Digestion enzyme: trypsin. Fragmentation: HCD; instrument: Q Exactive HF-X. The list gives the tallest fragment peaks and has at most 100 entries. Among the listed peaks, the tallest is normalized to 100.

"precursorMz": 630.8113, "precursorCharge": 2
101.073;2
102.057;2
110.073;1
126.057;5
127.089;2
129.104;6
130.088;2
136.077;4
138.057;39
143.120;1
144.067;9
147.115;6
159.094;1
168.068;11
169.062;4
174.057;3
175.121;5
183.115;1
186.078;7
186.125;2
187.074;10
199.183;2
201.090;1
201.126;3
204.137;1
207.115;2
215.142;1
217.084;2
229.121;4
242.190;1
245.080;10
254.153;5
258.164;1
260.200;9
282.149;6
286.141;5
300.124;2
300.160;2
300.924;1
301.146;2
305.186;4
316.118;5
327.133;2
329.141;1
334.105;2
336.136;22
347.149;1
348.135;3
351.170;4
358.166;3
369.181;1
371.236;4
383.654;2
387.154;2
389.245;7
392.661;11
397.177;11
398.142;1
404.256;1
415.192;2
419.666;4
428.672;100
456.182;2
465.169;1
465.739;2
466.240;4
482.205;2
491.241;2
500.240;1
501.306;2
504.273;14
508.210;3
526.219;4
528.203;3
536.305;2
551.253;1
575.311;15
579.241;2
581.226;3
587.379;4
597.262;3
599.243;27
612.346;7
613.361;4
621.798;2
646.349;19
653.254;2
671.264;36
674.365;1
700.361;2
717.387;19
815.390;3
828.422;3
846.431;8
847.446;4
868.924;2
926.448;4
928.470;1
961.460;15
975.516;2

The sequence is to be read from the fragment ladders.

Precursor (2+) at m/z 630.8113: neutral mass 1259.608 Da.

y-ion ladder, read starting at the C-terminus, from H2O plus a proton (19.018):
y1 147.115: +128.097 = K
y2 260.200: +113.085 = L/I
y3 389.245: +129.045 = E
y4 504.273: +115.028 = a mass that would fit D
y5 575.311: +71.038 = A
y6 646.349: +71.038 = A
y7 717.387: +71.038 = A
y8 846.431: +129.044 = E
y9 961.460: +115.029 = D
Taking the last y ion from MH+ leaves 299.16 = tentatively L/I + W, order unknown

Series: b; read from: N-terminus; start: a proton (1.007):
b(n) 187.074: +186.067 = tentatively W, or A + D, or E + G, order unknown
b(n) 300.160: +113.086 = L/I
b(n) 415.192: +115.032 = D

Sequence with mass gaps: <186.067>LDEAAA<115.028>ELK. I and L are not distinguished.

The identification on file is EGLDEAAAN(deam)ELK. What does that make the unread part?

- EG: calculated 186.064, observed 186.067
- N(deam): calculated 115.027, observed 115.028
Total: 1259.588 Da calculated, 1259.608 Da from the precursor.

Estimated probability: 99%
Peak annotations: 102.057 (a_1); 129.104 (y_1-18); 130.088 (y_1-17); 147.115 (y_1); 169.062 (b_2-18); 187.074 (b_2); 242.190 (y_2-18); 260.200 (y_2); 282.149 (b_3-18); 286.141 (GLD internal); 300.160 (b_3); 316.118 (DEA internal); 358.166 (LDE internal); 371.236 (y_3-18); 387.154 (DEAA internal); 389.245 (y_3); 397.177 (b_4-18); 415.192 (b_4); 504.273 (y_4); 526.219 (b_5-18); 575.311 (y_5); 597.262 (b_6-18); 621.798 (parent-18^2+); 646.349 (y_6); 700.361 (y_7-17); 717.387 (y_7); 828.422 (y_8-18); 846.431 (y_8); 961.460 (y_9)